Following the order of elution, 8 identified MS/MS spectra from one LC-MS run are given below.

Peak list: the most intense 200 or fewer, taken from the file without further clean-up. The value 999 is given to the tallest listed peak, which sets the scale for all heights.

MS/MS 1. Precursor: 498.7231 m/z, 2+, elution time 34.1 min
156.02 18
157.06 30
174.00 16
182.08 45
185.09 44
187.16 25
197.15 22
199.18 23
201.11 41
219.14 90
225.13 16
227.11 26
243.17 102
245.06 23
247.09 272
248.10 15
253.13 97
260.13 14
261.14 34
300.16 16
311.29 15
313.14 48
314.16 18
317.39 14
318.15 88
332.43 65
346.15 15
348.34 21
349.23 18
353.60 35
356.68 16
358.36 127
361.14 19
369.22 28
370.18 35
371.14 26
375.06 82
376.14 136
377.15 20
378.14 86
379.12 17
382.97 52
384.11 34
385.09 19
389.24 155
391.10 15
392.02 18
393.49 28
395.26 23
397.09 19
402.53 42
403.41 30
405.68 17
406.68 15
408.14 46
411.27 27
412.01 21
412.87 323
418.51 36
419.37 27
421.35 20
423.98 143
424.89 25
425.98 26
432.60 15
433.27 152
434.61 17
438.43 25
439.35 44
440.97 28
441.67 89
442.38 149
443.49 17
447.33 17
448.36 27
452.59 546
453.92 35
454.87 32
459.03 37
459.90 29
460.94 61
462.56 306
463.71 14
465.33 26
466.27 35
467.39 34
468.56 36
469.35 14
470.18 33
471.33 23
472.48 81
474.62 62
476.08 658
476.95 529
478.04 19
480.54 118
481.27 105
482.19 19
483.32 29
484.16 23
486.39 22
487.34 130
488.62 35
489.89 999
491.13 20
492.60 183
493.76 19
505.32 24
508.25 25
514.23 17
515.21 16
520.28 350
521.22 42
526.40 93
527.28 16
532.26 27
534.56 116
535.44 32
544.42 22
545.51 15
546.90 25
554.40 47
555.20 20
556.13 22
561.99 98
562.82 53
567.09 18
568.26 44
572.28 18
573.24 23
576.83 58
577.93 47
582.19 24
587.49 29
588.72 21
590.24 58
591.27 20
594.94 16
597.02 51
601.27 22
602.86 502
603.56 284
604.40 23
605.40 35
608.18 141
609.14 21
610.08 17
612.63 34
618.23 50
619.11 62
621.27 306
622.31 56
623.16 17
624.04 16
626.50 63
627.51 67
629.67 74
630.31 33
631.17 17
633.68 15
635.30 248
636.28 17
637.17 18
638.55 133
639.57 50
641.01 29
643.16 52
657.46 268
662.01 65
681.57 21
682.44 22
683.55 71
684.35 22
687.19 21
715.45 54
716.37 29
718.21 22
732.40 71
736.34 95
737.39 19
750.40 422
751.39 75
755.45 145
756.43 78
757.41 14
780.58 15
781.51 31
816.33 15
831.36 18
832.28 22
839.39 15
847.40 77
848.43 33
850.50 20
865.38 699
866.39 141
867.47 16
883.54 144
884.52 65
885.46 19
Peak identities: y2 +EL (261.14), y3 +K (389.24), y4 +M (520.28), y5 +T (621.27), y6 +E (750.40), y7 +D (865.38), b2 +MD (247.09), b3 +E (376.14), b5 +TM (608.18), b6 +K (736.34), y2-H2O (243.17), y6-H2O (732.40), a2 (219.14), y7^2 or b7^2 (433.27), p-H2O^2 (489.89), b3 isotope (377.15), y4 isotope (521.22), b5 isotope (609.14), y5 isotope (622.31), b6 isotope (737.39), y6 isotope (751.39), y7 isotope (866.39)
Assignment: MDETMKEL
Reliability: near certain, 99%
Matched intensity: 30%; Organism: Homo sapiens

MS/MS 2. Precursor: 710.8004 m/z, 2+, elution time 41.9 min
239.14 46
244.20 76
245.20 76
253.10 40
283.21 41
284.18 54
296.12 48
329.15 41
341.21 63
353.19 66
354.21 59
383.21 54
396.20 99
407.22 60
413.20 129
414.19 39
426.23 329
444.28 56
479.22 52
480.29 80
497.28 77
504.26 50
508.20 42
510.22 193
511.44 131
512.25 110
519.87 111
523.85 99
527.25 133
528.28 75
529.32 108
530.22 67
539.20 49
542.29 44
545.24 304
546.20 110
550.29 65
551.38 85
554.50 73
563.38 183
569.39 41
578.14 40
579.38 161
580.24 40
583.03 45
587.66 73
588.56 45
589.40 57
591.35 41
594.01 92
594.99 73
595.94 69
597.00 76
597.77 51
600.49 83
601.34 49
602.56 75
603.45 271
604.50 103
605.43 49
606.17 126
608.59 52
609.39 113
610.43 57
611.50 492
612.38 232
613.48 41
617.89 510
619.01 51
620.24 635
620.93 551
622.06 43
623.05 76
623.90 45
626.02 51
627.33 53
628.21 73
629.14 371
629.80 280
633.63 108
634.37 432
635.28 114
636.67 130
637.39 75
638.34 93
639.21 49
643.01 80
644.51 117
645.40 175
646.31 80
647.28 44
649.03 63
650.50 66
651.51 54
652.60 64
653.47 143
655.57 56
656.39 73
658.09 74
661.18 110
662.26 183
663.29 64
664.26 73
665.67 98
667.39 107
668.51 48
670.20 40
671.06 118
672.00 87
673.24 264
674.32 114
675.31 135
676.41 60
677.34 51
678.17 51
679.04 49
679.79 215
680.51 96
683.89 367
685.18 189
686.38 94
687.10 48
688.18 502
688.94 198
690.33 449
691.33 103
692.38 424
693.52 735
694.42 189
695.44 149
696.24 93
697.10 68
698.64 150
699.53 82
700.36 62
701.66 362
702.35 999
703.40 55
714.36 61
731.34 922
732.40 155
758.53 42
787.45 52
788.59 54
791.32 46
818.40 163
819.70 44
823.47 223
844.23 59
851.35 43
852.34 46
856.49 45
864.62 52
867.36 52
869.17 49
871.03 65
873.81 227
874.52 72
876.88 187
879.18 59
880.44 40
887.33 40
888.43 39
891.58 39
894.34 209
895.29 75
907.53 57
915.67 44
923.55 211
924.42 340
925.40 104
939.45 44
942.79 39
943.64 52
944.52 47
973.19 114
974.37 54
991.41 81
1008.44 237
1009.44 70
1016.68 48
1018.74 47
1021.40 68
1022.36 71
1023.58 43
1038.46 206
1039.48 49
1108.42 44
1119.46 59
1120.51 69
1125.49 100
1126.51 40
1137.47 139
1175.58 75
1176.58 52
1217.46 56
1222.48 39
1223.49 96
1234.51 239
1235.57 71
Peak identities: y2 +NY (296.12), y3 +S (383.21), y4 +N (497.28), y5 +H (634.37), y6 +P (731.34), y7 +Y (894.34), y8 +N (1008.44), y9 +E (1137.47), y10 +P (1234.51), y10^2 (617.89), b2 +WP (284.18), b3 +E (413.20), b4 +N (527.25), b5 +Y (690.33), b6 +P (787.45), b7 +H (924.42), b8 +N (1038.46), b9 +S (1125.49), b10^2 +N (620.24), y4-H2O (479.22), y8-NH3 (991.41), y9-H2O (1119.46), b4-NH3 (510.22), b5-NH3 (673.24), b8-NH3 (1021.40), b10-NH3 (1222.48), p-H2O^2 (701.66), b3 isotope (414.19), y5 isotope (635.28), b5-NH3 isotope (674.32), b5 isotope (691.33), y6 isotope (732.40), y7 isotope (895.29), b7 isotope (925.40), y8 isotope (1009.44), b8 isotope (1039.48), b9 isotope (1126.51), y10 isotope (1235.57)
Assignment: WPENYPHNSNY
Reliability: near certain, 99%
Matched intensity: 28%; Organism: Homo sapiens

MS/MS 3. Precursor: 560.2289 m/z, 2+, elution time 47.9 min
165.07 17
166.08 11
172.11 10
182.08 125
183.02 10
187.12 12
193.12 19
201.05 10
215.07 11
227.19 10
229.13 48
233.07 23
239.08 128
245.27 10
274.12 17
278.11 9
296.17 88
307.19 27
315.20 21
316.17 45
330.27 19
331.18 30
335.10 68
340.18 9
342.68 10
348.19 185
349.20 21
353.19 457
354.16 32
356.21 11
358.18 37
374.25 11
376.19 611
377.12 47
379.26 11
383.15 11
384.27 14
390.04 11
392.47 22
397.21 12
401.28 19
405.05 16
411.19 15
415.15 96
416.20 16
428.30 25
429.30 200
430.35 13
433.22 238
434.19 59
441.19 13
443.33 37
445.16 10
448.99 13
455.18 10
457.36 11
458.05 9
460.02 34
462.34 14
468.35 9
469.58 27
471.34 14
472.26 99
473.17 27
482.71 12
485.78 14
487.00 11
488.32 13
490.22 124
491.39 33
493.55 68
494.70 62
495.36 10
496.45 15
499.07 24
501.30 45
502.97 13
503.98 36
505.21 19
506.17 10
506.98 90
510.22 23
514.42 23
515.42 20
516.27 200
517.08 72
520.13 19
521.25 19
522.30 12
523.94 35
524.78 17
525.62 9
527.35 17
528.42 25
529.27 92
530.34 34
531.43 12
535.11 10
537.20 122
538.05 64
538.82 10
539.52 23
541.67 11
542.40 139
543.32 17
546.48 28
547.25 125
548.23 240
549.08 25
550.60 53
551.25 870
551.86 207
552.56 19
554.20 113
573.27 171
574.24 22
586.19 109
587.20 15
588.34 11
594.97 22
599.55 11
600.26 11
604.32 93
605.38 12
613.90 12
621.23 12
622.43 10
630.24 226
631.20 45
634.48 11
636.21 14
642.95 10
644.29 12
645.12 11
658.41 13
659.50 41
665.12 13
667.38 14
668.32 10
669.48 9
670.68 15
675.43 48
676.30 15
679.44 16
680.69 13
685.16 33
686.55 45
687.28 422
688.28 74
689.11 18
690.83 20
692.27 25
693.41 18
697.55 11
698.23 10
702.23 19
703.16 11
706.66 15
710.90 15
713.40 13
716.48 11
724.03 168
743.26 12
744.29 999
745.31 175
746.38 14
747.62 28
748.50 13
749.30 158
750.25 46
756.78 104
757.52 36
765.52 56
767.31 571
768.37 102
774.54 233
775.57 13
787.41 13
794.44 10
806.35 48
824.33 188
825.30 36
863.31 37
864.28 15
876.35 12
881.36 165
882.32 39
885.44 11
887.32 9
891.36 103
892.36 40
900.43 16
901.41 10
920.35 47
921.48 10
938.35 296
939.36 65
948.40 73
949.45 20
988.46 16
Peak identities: y1 +Y (182.08), y2 +G (239.08), y3 +G (296.17), y4 +G (353.19), y5 +Y (516.27), y6 +G (573.27), y7 +G (630.24), y8 +G (687.28), y9 +G (744.29), y10 +F (891.36), y11 +G (948.40), b4 (229.13), b5 +F (376.19), b6 +G (433.22), b7 +G (490.22), b8 +G (547.25), b9 +G (604.32), b10 +Y (767.31), b11 +G (824.33), b12 +G (881.36), b13 +G (938.35), y4-H2O (335.10), b5-H2O (358.18), b6-H2O (415.15), b7-H2O (472.26), b8-H2O (529.27), b9-H2O (586.19), b10-H2O (749.30), b11-H2O (806.35), b12-H2O (863.31), b13-H2O (920.35), a5 (348.19), p-H2O^2 (551.25), y4 isotope (354.16), b5 isotope (377.12), b6-H2O isotope (416.20), b6 isotope (434.19), b7-H2O isotope (473.17), b7 isotope (491.39), y5 isotope (517.08), b8-H2O isotope (530.34), y6 isotope (574.24), b9-H2O isotope (587.20), b9 isotope (605.38), y7 isotope (631.20), y8 isotope (688.28), y9 isotope (745.31), b10-H2O isotope (750.25), b10 isotope (768.37), b11 isotope (825.30), b12-H2O isotope (864.28), b12 isotope (882.32), y10 isotope (892.36), b13-H2O isotope (921.48), b13 isotope (939.36), y11 isotope (949.45)
Assignment: GGGGFGGGGYGGGY
Reliability: near certain, 99%
Matched intensity: 67%; Organism: Homo sapiens

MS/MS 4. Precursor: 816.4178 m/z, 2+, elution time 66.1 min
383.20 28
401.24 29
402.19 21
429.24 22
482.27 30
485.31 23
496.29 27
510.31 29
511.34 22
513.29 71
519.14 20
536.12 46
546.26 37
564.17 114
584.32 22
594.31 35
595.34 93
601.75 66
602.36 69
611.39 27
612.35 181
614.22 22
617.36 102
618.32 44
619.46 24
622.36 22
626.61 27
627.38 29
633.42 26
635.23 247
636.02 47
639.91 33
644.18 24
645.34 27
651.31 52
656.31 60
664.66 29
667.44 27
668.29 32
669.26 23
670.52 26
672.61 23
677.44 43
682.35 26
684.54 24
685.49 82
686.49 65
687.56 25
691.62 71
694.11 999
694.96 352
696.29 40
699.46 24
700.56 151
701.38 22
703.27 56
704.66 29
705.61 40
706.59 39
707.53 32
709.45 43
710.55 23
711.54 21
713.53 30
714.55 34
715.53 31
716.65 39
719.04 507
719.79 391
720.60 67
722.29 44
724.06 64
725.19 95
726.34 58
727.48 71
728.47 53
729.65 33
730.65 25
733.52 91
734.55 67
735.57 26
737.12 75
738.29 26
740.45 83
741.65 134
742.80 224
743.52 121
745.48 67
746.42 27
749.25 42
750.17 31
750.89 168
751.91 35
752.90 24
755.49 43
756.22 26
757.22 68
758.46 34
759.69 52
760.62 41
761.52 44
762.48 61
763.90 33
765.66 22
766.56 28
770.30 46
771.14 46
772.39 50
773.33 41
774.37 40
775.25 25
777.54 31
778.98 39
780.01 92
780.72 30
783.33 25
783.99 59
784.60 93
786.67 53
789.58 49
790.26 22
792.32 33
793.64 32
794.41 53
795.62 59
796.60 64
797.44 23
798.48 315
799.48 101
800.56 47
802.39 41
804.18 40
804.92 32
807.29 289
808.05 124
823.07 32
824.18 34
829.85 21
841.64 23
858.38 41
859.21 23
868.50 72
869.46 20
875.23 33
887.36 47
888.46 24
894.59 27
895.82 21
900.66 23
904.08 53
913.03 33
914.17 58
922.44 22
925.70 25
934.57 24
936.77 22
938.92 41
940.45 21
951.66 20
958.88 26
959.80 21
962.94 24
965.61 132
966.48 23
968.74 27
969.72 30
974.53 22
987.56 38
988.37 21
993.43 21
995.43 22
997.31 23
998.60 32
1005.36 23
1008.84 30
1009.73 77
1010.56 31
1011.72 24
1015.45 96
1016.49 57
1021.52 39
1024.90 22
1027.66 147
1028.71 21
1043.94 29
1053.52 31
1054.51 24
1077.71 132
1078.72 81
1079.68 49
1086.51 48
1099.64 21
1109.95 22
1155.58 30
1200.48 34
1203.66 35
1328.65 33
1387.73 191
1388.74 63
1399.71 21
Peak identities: y5 (546.26), y6 +A (617.36), y11 (1203.66), y13 +PS (1387.73), y13^2 (694.11), y14^2 +P (742.80), b4 (429.24), b6 +SE (645.34), b8 +EL (887.36), b9 +Q (1015.45), b10 +A (1086.51), b11 +N (1200.48), b12 +K (1328.65), b13 +A (1399.71), b13^2 (700.56), b14^2 +T (750.89), y13-H2O^2 (685.49), p-H2O^2 (807.29), y6 isotope (618.32), b8 isotope (888.46), b9 isotope (1016.49), y13 isotope (1388.74)
Assignment: FPPSSEELQANKATL
Reliability: near certain, 99%
Matched intensity: 23%

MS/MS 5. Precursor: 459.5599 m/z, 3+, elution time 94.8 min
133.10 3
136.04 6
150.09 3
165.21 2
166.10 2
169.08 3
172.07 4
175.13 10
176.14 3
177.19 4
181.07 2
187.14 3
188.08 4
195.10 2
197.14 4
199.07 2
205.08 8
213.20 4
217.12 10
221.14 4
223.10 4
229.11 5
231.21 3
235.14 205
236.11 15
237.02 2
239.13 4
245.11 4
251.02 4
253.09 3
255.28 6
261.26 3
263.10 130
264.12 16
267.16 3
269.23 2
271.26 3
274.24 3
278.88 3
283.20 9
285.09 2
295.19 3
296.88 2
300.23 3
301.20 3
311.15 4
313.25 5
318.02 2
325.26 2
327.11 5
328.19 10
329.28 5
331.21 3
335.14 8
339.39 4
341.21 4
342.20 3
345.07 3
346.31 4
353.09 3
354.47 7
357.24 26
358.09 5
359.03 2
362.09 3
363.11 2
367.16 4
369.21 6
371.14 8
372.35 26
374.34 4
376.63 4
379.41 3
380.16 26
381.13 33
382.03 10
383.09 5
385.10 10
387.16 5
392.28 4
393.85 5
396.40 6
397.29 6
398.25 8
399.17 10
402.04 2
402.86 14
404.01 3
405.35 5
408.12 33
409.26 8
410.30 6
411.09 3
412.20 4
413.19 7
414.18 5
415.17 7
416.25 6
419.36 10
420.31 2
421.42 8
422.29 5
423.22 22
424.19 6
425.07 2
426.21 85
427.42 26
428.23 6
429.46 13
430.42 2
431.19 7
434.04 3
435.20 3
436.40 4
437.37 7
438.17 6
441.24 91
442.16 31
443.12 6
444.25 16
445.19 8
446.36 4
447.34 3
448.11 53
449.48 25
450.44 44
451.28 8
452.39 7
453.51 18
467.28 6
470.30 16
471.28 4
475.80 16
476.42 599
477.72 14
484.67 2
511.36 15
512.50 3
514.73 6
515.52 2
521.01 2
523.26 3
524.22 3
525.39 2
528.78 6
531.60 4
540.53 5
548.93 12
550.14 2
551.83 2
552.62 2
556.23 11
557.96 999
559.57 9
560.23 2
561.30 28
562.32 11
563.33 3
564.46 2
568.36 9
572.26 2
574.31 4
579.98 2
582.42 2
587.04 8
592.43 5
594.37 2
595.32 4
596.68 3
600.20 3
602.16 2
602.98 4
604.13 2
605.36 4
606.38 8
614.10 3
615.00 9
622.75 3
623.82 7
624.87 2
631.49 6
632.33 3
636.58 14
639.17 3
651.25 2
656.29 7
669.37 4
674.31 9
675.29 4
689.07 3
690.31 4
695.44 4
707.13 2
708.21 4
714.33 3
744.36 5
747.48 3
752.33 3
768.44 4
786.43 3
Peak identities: y3 +VHW (441.24), y8^2 (476.42), y9^2 +Y (557.96), y9^3 (372.35), b2 +DF (263.10), b3 +Y (426.21), y3-H2O (423.22), b3-H2O (408.12), a2 (235.14), b3-H2O isotope (409.26), y3-H2O isotope (424.19), y3 isotope (442.16)
Assignment: DFYPGKIDVHW
Reliability: near certain, 99%
Matched intensity: 65%; Organism: Homo sapiens

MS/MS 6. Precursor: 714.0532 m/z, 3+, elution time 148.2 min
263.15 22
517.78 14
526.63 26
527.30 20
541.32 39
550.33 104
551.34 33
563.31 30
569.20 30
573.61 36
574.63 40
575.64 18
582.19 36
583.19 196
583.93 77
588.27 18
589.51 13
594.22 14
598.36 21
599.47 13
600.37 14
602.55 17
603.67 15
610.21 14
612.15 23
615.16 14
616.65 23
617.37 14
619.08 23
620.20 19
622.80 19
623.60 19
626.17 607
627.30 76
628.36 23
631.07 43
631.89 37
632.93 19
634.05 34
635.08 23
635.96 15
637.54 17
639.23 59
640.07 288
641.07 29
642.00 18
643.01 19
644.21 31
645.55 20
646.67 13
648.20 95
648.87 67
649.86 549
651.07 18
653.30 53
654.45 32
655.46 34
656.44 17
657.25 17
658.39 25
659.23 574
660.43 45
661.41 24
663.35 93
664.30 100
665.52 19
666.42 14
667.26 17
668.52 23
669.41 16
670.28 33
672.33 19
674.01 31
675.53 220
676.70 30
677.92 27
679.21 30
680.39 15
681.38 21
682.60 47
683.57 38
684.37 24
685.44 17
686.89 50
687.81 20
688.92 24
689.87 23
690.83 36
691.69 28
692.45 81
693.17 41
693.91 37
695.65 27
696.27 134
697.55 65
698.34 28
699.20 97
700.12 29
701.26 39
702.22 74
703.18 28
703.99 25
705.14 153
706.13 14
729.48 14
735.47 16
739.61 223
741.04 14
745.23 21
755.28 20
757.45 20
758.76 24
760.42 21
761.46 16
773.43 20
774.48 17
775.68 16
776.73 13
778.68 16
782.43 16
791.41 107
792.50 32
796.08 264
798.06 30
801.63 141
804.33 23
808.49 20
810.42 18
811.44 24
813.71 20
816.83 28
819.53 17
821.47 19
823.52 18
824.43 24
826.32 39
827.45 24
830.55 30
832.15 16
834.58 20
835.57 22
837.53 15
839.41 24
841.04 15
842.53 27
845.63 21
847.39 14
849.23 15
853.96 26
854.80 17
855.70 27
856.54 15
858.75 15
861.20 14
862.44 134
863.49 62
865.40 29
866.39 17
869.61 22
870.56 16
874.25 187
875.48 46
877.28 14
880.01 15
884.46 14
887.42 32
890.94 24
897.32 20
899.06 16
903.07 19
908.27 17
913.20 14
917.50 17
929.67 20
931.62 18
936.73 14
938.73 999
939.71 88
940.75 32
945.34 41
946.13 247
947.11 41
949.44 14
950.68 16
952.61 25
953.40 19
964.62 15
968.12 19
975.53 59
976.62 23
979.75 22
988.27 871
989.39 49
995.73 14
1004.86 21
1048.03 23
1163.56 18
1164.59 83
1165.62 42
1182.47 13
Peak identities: y4 (550.33), y5 +I (663.35), y6 +Q (791.41), y7 +A (862.44), y8 +I (975.53), b8 (808.49), b12^2 (640.07), b13^2 +A (675.53), b14^2 +Q (739.61), b15^2 +I (796.08), b16^2 +R (874.25), b17^2 +E (938.73), b17^3 (626.17), b18^2 +V (988.27), b18^3 (659.23), b7-NH3 (692.45), b11^2 or b16^3 (583.19), y4 isotope (551.34), y6 isotope (792.50), y7 isotope (863.49), y8 isotope (976.62)
Assignment: AGESKHVVEDLIAQIREVF
Reliability: near certain, 99%
Matched intensity: 47%; Organism: Homo sapiens

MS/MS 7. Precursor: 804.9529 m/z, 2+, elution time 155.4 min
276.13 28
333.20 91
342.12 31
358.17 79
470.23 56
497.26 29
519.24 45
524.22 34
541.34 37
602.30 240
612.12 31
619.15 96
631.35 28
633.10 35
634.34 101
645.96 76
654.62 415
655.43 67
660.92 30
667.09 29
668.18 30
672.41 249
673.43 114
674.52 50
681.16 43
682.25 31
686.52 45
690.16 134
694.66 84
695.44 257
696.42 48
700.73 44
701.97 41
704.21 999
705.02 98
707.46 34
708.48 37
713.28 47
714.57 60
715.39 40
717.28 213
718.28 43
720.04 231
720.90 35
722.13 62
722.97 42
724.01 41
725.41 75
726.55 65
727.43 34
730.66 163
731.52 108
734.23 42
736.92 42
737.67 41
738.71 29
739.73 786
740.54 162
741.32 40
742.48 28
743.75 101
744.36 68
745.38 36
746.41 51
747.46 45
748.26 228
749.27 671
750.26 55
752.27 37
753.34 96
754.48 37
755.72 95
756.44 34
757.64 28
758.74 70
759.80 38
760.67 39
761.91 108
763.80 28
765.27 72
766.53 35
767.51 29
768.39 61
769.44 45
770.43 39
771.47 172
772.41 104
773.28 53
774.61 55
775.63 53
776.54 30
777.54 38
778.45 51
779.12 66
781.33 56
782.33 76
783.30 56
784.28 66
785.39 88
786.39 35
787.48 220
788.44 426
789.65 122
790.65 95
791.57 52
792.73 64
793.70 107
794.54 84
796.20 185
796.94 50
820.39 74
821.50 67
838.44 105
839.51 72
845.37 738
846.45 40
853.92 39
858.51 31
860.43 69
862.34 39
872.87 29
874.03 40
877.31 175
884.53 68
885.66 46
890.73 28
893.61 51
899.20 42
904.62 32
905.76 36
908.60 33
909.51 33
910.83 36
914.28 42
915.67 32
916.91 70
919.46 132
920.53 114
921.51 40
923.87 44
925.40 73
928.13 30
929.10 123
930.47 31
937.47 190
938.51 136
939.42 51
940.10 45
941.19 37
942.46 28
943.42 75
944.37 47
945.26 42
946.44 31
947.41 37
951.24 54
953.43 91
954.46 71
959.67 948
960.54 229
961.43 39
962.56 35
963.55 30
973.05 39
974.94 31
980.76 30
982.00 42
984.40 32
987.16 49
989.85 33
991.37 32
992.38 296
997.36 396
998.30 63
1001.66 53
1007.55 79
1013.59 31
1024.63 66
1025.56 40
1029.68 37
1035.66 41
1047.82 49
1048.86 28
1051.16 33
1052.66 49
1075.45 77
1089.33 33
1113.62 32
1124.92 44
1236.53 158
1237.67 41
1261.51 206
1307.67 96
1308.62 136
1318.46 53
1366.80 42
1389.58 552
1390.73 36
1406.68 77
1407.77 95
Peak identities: y7 (672.41), y8 +V (771.47), y9 +L (884.53), y10 +L (997.36), y13 +PVD (1308.62), b6 (497.26), b8 +DL (725.41), b9 +L (838.44), b10 +V (937.47), b13 +NNA (1236.53), b14 +A (1307.67), b15 +V (1406.68), b10-H2O (919.46), p-H2O^2 (796.20), y7 isotope (673.43), y8 isotope (772.41), b9 isotope (839.51), y9 isotope (885.66), b10 isotope (938.51), y10 isotope (998.30), b13 isotope (1237.67)
Assignment: GSVGPVDLLVNNAAVAL
Reliability: very likely, 90%
Matched intensity: 14%; Organism: Homo sapiens

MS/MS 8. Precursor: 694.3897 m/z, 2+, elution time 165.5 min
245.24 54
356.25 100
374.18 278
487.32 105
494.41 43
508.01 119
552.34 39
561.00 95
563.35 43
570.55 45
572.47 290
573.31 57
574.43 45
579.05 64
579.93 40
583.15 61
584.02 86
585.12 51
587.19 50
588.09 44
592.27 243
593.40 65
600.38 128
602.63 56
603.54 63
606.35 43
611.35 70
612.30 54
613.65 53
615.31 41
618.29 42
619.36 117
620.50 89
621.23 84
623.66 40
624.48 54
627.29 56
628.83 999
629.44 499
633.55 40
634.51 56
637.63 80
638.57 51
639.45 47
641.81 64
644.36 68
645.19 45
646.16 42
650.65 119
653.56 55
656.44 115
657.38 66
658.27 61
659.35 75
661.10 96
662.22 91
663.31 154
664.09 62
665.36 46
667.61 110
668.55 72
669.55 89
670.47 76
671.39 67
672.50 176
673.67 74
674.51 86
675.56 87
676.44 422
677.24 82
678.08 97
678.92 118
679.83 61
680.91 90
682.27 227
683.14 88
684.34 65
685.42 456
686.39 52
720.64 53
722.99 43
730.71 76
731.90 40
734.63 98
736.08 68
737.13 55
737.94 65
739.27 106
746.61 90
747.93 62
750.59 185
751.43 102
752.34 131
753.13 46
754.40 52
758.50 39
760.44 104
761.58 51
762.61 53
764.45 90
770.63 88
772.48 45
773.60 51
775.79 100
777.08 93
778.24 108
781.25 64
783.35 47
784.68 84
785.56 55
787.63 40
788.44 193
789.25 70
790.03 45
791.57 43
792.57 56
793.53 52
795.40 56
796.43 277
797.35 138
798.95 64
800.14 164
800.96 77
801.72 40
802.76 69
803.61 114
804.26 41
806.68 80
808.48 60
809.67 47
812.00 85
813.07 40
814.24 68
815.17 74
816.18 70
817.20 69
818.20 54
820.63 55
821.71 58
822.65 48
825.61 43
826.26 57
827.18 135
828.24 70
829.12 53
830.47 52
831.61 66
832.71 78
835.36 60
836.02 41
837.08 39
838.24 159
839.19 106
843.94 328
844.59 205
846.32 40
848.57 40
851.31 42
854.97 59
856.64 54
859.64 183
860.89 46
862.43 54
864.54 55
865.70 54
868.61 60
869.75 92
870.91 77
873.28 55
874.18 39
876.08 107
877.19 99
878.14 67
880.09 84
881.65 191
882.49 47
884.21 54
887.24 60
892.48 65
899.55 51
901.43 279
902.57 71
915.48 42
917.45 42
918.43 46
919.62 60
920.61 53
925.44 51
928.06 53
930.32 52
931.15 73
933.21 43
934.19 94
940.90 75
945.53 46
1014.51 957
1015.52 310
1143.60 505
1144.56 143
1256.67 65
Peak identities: y2 +IL (245.24), y3 +E (374.18), y4 +I (487.32), y5 +L (600.38), y7 +PV (796.43), b5 (592.27), b7 +PV (788.44), b8 +L (901.43), b9 +I (1014.51), b10 +E (1143.60), b11 +I (1256.67), p-H2O^2 (685.42), b5 isotope (593.40), b7 isotope (789.25), y7 isotope (797.35), b8 isotope (902.57), b9 isotope (1015.52), b10 isotope (1144.56)
Assignment: VAEYEPVLIEIL
Reliability: near certain, 99%
Matched intensity: 22%; Organism: Homo sapiens

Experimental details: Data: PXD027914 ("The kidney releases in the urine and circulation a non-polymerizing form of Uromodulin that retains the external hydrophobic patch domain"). The sample analysed here came from Homo sapiens. Experimental condition: method: Orbitrap Fusion Lumos, chymotrypsin digest, CID. Peptides were produced with chymotrypsin as the protease. Fragmentation mode: CID. Fragment masses are of low resolution, good to about 0.5 m/z.